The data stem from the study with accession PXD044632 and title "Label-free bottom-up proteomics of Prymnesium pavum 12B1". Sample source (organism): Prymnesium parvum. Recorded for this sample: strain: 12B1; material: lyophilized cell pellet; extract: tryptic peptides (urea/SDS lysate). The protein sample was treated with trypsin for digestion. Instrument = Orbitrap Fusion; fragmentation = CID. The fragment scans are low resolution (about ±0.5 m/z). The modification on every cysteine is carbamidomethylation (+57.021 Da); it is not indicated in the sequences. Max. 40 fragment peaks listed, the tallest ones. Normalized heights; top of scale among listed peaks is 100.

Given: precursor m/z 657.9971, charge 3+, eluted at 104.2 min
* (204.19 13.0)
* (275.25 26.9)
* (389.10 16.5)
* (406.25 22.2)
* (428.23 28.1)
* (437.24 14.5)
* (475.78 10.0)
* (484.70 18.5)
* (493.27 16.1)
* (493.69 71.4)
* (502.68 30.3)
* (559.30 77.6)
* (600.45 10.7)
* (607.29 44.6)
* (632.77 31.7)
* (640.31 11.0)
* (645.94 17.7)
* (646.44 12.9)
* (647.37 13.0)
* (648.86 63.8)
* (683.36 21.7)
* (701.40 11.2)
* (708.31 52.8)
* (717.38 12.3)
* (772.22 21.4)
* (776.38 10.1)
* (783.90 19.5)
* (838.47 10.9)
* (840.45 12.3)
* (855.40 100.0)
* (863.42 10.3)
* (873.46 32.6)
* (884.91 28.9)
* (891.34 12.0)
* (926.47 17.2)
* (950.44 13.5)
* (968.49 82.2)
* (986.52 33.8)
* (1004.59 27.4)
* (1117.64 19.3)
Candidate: M(ox)LSNLAASSIIFTNSMAGK, probability 0.99
Mods: oxidation on M1
Chemical formula: C84H142N22O28S2
Mass error: -5.6 ppm
Share of listed intensity explained: 81%
Bond coverage: 11 of 18
Source protein: Glutathione transferase (AB1Y20_019541, A0AB34JRC4)
Protein positions: 1-19
Taxon: Prymnesium parvum
Measured neutral mass: 1970.969 Da
Identified fragments: 204.19 y2 | 275.25 y3 | 406.25 y4 | 493.27 y5 | 607.29 y6 | 708.31 y7 | 855.40 y8 | 428.23 y8++ | 968.49 y9 | 484.70 y9++ | 646.44 b6 | 717.38 b7 | 891.34 b9 | 1004.59 b10 | 502.68 b10++ | 1117.64 b11 | 559.30 b11++ | 632.77 b12++ | 683.36 b13++ | 783.90 b15++ | 884.91 b17++ | 838.47 y8-NH3 | 475.78 y9-H2O++ | 873.46 b9-H2O | 437.24 b9-H2O++ | 986.52 b10-H2O | 493.69 b10-H2O++ | 840.45 b16-H2O++ | 776.38 a8